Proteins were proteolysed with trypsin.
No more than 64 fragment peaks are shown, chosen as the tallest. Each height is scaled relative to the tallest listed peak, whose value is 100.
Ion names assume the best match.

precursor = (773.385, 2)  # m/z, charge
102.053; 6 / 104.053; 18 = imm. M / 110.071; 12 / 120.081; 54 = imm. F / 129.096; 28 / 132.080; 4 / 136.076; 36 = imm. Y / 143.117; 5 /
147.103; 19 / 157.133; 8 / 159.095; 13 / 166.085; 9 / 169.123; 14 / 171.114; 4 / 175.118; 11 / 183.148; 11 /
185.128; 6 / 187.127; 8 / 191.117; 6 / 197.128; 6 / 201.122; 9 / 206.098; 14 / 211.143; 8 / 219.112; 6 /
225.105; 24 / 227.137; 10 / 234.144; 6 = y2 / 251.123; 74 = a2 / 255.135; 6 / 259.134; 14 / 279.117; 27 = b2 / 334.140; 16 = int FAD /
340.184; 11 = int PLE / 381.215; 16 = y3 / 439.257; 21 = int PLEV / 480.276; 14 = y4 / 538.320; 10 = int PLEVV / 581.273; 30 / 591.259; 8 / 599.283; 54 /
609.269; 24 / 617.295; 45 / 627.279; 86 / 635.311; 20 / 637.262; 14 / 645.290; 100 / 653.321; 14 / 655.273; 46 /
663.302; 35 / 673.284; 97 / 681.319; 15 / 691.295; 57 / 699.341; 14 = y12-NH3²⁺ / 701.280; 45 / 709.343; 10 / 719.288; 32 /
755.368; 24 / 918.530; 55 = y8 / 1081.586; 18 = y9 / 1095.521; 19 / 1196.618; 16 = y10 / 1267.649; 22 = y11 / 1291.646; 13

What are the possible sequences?
  MFADYPLEVVFSK (almost certain, 99%)

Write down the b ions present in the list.
b2.